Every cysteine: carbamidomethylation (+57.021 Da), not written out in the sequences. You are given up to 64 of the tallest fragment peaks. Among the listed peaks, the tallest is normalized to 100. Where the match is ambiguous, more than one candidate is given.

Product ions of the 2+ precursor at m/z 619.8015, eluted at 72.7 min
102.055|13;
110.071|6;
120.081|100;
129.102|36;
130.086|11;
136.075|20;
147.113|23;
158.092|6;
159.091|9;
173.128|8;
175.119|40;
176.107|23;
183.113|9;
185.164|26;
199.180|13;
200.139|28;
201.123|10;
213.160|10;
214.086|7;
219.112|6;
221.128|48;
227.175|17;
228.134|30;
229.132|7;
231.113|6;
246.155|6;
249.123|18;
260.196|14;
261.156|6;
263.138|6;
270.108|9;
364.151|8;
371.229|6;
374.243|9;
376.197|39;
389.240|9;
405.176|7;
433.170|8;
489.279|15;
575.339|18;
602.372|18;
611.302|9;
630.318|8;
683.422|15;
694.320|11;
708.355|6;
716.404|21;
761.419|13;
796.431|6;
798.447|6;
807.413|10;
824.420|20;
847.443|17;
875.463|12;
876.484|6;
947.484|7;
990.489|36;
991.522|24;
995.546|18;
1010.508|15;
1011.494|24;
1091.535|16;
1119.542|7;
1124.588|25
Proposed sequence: FTDNWSVELK
Assignment confidence: 0.90
PTMs: none | Elemental formula: C57H83N13O18 | Backbone bonds with an ion: 8 of 9 | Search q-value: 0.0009 | Protein: OmpA family protein (DWX27_07550, A0A3E4KW00) | Organism: Bacteroides intestinalis
Interpreted peaks: 120.081 = imm(F); 221.128 = a2; 990.489 = y8; 129.102 = y1-H2O; 147.113 = y1; 249.123 = b2; 575.339 = y5; 1091.535 = y9; 260.196 = y2; 761.419 = y6; 102.055 = imm(E); 875.463 = y7; 130.086 = y1-NH3; 389.240 = y3; 159.091 = imm(W); 364.151 = b3; 231.113 = b2-H2O; 371.229 = y3-H2O

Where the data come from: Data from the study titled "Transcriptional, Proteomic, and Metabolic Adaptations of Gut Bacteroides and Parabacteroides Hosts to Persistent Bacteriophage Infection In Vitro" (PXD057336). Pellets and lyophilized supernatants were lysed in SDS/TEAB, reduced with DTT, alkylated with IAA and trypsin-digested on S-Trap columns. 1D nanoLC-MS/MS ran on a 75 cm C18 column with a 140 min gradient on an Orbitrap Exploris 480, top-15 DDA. The digest was prepared with trypsin. Instrument: Orbitrap Exploris 480 (fragmentation by HCD).